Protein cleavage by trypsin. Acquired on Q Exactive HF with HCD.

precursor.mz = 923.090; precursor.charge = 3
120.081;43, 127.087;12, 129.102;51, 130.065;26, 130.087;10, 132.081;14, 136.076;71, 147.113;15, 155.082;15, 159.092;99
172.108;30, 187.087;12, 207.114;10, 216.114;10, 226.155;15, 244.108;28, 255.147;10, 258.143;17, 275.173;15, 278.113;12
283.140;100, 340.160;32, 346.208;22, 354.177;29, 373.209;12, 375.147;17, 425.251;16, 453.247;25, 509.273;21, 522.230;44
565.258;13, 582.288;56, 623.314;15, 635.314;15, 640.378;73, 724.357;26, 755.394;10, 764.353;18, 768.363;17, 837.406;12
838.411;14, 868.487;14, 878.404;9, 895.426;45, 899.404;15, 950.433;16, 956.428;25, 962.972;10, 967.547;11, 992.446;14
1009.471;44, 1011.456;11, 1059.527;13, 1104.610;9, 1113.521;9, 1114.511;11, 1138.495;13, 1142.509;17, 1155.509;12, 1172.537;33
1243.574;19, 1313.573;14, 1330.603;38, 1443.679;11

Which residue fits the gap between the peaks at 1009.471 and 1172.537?
A difference of 163.066 is observed; it matches tyrosine (Y), residue mass 163.063.

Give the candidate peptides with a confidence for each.
(pyro)-QAPGQGLEWMGWISAYNGNTNYAQK
ID confidence: 99%

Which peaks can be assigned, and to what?
y1 147.11 | y2 275.17 | y3 346.21 | y4 509.27 | y5 623.31 | y6 724.36 | y7 838.41 | y8 895.43 | y9 1009.47 | y10 1172.54 | y11 1243.57 | y12 1330.60 | y13 1443.68 | b6 522.23 | b7 635.31 | b8 764.35 | b9 950.43 | b11 1138.50 | y1-H2O 129.10 | y1-NH3 130.09 | y2-NH3 258.14 | y6-NH3^2 354.18 | y8-NH3 878.40 | y9-NH3 992.45 | y10-NH3 1155.51 | y12-NH3 1313.57 | y19-H2O^2 1114.51 | a2 155.08 | int(GW-CO) 216.11 | int(GW) 244.11 | int(YN) 278.11 | int(PGQ) 283.14 | int(PGQG) 340.16 | int(WMG) 375.15 | int(PGQGL) 453.25 | int(PGQGLE) 582.29 | Y immonium 136.08 | W immonium 159.09